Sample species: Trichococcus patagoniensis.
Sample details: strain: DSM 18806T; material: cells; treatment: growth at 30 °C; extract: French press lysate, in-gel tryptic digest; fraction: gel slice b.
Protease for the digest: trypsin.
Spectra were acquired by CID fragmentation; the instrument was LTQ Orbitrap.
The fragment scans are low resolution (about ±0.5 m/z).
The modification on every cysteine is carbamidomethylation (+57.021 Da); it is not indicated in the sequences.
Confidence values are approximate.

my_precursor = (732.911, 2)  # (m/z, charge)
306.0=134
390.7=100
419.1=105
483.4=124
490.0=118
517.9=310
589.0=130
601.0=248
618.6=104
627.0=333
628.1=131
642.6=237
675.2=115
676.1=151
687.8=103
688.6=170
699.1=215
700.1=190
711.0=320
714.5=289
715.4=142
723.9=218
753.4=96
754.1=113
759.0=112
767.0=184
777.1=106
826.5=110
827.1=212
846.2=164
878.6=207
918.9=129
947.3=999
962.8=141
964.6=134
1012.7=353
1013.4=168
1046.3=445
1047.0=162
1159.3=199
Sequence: YAALVTSANTGGVLK (0.90)
Chemical formula: C65H109N17O21; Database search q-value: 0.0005; Protein match: Dihydroxy-acid dehydratase (ilvD, A0A2T5IPE6); Position in protein: 541-555; Precursor neutral mass: 1463.807 Da
Annotated peaks: 306.0 = b3, 419.1 = b4, 490.0 = a5, 517.9 = b5, 601.0 = b6-H2O, 723.9 = parent-H2O^2, 759.0 = y8 or b8-H2O, 777.1 = b8, 846.2 = y9, 947.3 = y10, 1046.3 = y11, 1159.3 = y12